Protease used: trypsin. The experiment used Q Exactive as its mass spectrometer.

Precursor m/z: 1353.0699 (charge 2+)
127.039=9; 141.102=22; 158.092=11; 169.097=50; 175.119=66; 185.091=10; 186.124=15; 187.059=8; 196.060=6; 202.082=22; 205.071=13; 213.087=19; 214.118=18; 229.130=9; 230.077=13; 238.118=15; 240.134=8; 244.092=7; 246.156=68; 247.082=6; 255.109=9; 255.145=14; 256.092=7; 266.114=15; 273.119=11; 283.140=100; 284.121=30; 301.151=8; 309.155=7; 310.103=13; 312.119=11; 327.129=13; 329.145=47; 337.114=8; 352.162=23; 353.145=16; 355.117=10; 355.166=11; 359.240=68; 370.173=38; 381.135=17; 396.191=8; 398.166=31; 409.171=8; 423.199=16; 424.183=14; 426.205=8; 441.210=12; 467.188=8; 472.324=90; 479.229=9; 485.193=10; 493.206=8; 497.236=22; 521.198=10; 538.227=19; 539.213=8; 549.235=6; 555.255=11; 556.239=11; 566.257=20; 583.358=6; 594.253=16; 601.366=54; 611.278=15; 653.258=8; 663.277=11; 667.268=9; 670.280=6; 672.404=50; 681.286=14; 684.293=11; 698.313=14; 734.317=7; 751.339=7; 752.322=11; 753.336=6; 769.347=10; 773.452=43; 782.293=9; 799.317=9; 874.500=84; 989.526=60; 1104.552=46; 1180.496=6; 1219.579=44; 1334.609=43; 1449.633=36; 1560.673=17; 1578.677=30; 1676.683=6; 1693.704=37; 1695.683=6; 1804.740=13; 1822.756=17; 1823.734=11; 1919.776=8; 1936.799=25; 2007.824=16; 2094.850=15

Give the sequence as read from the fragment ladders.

The precursor is at m/z 1353.0699, its charge is 2+, and its neutral mass is 2704.125 Da.

From the C-terminus, the y series, with water plus one proton (19.018) as its origin:
y1 175.119: +156.101 = R
y2 246.156: +71.037 = A
y3 359.240: +113.084 = L/I
y4 472.324: +113.084 = L/I
y5 601.366: +129.042 = E
y6 672.404: +71.038 = A
y7 773.452: +101.048 = T
y8 874.500: +101.048 = T
y9 989.526: +115.026 = D
y10 1104.552: +115.026 = D
y11 1219.579: +115.027 = D
y12 1334.609: +115.030 = D
y13 1449.633: +115.024 = D
y14 1578.677: +129.044 = E
y15 1693.704: +115.027 = D
y16 1822.756: +129.052 = E
y17 1936.799: +114.043 = N
y18 2007.824: +71.025 = A
y19 2094.850: +87.026 = S
Between the last y ion and the whole peptide (MH+): 610.28 = residues not identified by this step

b series read N-terminus first; origin at a proton (1.007):
b2 214.118: +213.111 = a gap (could be G + R, or N + V, in either order)
b3 329.145: +115.027 = D
b5 497.236: +168.091 = a gap (could be A + P, in either order)
b6 611.278: +114.042 = N
b7 698.313: +87.035 = S
b8 769.347: +71.034 = A

Sequence with mass gaps: (213.111 Da)D(168.091 Da)NSANEDEDDDDDTTAELLAR. Read L as L or I.

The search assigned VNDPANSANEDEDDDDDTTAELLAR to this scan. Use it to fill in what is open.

The gap of 213.111 is VN, calculated 213.111.
The gap of 168.091 is PA, calculated 168.090.
Total: 2704.122 Da calculated, 2704.125 Da from the precursor.

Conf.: 99%
Interpreted peaks:
- internal-PA-CO, 141.102
- y1-NH3, 158.092
- internal-PA, 169.097
- y1, 175.119
- internal-DP-CO, 185.091
- a2, 186.124
- internal-NS, 202.082
- internal-DP, 213.087
- b2, 214.118
- y2-NH3, 229.130
- internal-ND, 230.077
- internal-NE, 244.092
- y2, 246.156
- internal-ANS-H2O, 255.109
- internal-ANS, 273.119
- internal-PAN, 283.140
- a3, 301.151
- b3-NH3, 312.119
- internal-NDP, 327.129
- b3, 329.145
- y3, 359.240
- internal-PANS, 370.173
- internal-NDPA, 398.166
- b4-NH3, 409.171
- internal-PANSA, 441.210
- y4, 472.324
- b5-H2O, 479.229
- b5, 497.236
- internal-PANSAN, 555.255
- y5-H2O, 583.358
- b6-NH3, 594.253
- y5, 601.366
- b6, 611.278
- y6, 672.404
- b7-NH3, 681.286
- b7, 698.313
- b8-H2O, 751.339
- b8-NH3, 752.322
- b8, 769.347
- y7, 773.452
- y8, 874.500
- y9, 989.526
- y10, 1104.552
- y22-NH3++, 1180.496
- y11, 1219.579
- y12, 1334.609
- y13, 1449.633
- y14-H2O, 1560.673
- y14, 1578.677
- y15-NH3, 1676.683
- y15, 1693.704
- y16-H2O, 1804.740
- y16, 1822.756
- y17-NH3, 1919.776
- y17, 1936.799
- y18, 2007.824
- y19, 2094.850